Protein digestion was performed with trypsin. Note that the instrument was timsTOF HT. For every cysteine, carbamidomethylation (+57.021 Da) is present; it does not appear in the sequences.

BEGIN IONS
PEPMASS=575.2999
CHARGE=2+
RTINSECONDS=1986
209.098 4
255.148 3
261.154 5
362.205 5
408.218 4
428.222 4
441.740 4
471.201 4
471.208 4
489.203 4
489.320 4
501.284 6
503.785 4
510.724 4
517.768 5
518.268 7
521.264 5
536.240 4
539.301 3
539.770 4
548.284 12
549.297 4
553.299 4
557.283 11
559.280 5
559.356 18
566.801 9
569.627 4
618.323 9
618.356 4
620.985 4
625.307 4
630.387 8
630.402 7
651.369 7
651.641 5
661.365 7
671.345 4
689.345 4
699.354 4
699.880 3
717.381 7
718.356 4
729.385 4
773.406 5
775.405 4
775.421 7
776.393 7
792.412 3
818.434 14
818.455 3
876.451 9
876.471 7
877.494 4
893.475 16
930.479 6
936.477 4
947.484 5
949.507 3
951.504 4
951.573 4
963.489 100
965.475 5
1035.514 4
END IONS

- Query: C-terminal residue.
  K = lysine.

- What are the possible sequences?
  #1 SVSTNLWTNK (firm, 99%)

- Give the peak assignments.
  261.154 = y2, 362.205 = y3, 548.284 = y4, 661.365 = y5, 775.405 = y6, 876.451 = y7, 963.489 = y8

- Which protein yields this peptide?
  UDP-N-acetylglucosamine 2-epimerase (NEF87_004311, A0ABY6HWX1), residues 336 to 345.

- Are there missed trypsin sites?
  None were missed.